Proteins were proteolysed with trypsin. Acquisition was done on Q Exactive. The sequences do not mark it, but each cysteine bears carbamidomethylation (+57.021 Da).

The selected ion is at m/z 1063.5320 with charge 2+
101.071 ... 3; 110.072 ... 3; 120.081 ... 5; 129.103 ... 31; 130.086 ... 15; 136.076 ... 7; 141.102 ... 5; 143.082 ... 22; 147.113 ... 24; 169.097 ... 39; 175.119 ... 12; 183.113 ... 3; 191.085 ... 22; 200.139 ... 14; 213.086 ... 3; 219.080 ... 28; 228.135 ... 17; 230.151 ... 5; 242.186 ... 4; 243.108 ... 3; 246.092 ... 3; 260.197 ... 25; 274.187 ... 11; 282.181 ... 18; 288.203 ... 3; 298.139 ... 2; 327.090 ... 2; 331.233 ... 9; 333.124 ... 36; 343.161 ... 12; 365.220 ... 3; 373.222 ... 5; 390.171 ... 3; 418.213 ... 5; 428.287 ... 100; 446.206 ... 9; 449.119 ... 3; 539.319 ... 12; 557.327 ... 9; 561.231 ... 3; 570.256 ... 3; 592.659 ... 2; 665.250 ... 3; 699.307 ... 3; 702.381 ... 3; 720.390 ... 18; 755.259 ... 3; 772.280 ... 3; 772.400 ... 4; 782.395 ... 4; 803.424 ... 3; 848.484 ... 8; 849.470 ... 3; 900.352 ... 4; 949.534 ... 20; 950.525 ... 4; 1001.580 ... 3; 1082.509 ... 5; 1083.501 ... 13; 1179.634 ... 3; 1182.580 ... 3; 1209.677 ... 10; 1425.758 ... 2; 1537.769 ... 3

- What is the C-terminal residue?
  It is lysine (K).

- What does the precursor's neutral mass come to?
  With 1.00728 as the proton mass, (m/z − 1.00728) × 2 = 2125.049 Da.

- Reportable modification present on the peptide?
  None.

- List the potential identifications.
  SMNLDNNQFITKYEPAIK
Probability correct: 99%

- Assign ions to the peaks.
  immonium Q at 101.07, immonium F at 120.08, y1-H2O at 129.10, y1-NH3 at 130.09, immonium Y at 136.08, internal-PA-CO at 141.10, y1 at 147.11, internal-PA at 169.10, a2 at 191.09, internal-NL-CO at 200.14, b2 at 219.08, internal-NL at 228.14, internal-TK at 230.15, y2-H2O at 242.19, internal-NQ at 243.11, internal-MN at 246.09, y2 at 260.20, internal-PAI at 282.18, internal-EPA at 298.14, y3 at 331.23, b3 at 333.12, internal-NLD at 343.16, a4 at 418.21, y4 at 428.29, b4 at 446.21, y5-H2O at 539.32, y5 at 557.33, b5 at 561.23, y6-H2O at 702.38, y6 at 720.39, b7-NH3 at 772.28, y7 at 848.48, b8-NH3 at 900.35, y8 at 949.53, y10 at 1209.68